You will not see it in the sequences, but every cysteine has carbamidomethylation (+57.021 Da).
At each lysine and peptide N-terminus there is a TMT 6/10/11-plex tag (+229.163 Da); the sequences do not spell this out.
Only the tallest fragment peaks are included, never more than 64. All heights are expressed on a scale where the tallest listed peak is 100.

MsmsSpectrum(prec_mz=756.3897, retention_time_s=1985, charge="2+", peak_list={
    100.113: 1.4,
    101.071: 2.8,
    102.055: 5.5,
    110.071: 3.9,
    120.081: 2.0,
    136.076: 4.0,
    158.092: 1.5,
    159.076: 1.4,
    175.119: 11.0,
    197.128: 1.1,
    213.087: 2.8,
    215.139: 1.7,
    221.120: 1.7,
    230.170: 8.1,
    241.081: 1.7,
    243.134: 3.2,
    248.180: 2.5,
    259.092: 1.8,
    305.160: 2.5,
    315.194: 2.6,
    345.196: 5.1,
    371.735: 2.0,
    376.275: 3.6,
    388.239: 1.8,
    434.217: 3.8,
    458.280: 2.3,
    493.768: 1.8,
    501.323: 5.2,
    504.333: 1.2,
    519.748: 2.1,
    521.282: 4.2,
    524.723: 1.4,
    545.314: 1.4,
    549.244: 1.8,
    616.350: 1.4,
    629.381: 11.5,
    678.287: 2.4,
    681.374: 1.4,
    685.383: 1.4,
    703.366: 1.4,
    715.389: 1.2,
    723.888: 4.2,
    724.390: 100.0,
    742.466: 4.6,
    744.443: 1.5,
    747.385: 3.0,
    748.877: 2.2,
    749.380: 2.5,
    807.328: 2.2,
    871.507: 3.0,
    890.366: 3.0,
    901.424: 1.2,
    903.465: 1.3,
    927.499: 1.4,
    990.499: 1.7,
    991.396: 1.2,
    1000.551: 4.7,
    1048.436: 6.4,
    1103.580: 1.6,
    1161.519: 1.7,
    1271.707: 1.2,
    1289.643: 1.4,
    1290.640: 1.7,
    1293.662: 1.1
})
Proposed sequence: DLSAM[Oxidation]VEAGAFR
How sure: good
Other candidates: -
Chemical formula: C62[13C]4H107N16[15N]O21S
Calculated mass: 1510.7653 Da
Mass error: -0.3 ppm
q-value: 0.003
Protein: Sigma-54-dependent Fis family transcriptional regulator (E8L03_20155, A0ABX6NMZ3)
Position in protein: 294-305
Order not shown by the fragments: M5-E7, A8-F11
Matched peaks:
ion	m/z
y1	175.119
y5	521.282
b1	345.196
b2	458.280
b3	545.314
b4	616.350
y1-NH3	158.092
y2-NH3	305.160
y9-CH4SO	903.465
y10-CH4SO	990.499
y11-CH4SO	1103.580
b7-CH4SO	927.499
prec-CH4SO++	724.390
prec-H2O++	747.385
imm(E)	102.055
imm(F)	120.081
cleaved tag	230.170

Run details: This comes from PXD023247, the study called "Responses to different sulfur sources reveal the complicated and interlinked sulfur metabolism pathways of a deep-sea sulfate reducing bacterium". Species: Oceanidesulfovibrio marinus. Sample details: run type: fraction series; strain: CS1; material: cells. The peptides come from proteins digested with trypsin. How were the spectra acquired? On Q Exactive Plus, using HCD.